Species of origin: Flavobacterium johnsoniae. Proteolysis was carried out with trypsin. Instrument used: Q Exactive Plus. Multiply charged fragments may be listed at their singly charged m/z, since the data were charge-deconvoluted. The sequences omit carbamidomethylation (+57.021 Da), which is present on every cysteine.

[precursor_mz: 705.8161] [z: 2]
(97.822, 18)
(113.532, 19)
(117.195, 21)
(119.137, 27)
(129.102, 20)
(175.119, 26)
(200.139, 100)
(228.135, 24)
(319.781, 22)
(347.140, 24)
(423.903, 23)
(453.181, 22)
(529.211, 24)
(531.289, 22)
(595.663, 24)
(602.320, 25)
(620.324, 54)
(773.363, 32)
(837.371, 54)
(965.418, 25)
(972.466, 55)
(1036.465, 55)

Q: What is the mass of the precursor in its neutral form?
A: Using (m/z − 1.00728) × 2, the mass is 1409.618 Da.

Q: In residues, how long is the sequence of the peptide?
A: Residue count: 11.

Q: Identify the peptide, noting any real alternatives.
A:
  NLM[+15.9949]AQNWM[+15.9949]TNR (prob. 98%)

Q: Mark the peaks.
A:
ion	m/z
y(1)	175.12
a(2)	200.14
b(2)	228.14
internal M[+15.9949]AQ	347.14
y(6)	837.37
y(7)	965.42
y(8)-64	972.47
y(8)	1036.47

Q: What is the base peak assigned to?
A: Identity of m/z 200.139: a(2) - the first 2 residues (NL), charge 1+, minus CO.

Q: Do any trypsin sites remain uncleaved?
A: Missed cleavages: none.